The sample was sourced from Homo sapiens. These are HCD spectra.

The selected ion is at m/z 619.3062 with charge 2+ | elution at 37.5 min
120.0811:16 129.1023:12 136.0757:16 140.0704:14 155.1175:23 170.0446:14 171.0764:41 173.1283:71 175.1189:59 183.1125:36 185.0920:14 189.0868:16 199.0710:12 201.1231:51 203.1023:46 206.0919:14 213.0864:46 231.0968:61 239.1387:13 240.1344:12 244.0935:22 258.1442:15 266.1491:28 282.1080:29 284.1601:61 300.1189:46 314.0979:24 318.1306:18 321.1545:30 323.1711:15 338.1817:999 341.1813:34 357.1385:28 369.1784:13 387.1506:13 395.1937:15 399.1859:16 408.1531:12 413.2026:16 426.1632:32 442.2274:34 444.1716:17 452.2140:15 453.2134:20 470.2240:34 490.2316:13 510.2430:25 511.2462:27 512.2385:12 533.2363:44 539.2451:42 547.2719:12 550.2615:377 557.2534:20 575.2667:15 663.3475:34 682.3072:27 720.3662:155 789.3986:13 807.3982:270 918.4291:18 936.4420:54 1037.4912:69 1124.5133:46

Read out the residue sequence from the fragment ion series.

Neutral precursor mass: 1236.598 Da, from m/z 619.3062 at charge 2+.

Here is the y series, read from the C-terminus and starting from water plus a proton (19.018):
y1 175.1189: +156.1011 = R
y2 338.1817: +163.0628 = Y
y3 453.2134: +115.0317 = D
y4 550.2615: +97.0481 = P
y5 663.3475: +113.0860 = L/I
y6 720.3662: +57.0187 = G
y7 807.3982: +87.0320 = S
y8 936.4420: +129.0438 = E
y9 1037.4912: +101.0492 = T
y10 1124.5133: +87.0221 = S
MH+ - last y ion: 113.09 = L/I

The b ions, taken from the N-terminus, build up from a proton (1.007):
b2 201.1231: +200.1158 = a gap that may be L/I + S, or T + V (this step gives no order)
b(n) 575.2667: +374.1436 = unidentified residues

ISTESGIPDYR, calculated mass 1236.599 Da, is the peptide that was matched. Telling L from I takes more than these masses.

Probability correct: 99%
What each peak is: 338.1817 y2, 550.2615 y4, 807.3982 y7, 720.3662 y6, 173.1283 a2, 1037.4912 y9, 231.0968 internal TE, 284.1601 b3-H2O, 175.1189 y1, 936.4420 y8, 201.1231 b2, 1124.5133 y10, 203.1023 internal TE-CO, 213.0864 internal PD, 300.1189 internal STE-H2O, 533.2363 y4-NH3, 171.0764 internal ST-H2O, 183.1125 b2-H2O, 663.3475 y5, 321.1545 y2-NH3, 510.2430 y9-H2O²⁺, 557.2534 b6-H2O, 453.2134 y3, 918.4291 y8-H2O, 318.1306 internal STE, 136.0757 Y immonium, 189.0868 internal ST, 413.2026 b4-H2O, 258.1442 internal SGI, 323.1711 y5-H2O²⁺, 575.2667 b6, 395.1937 y7-H2O²⁺, 185.0920 internal PD-CO, 240.1344 internal SGI-H2O, 547.2719 a6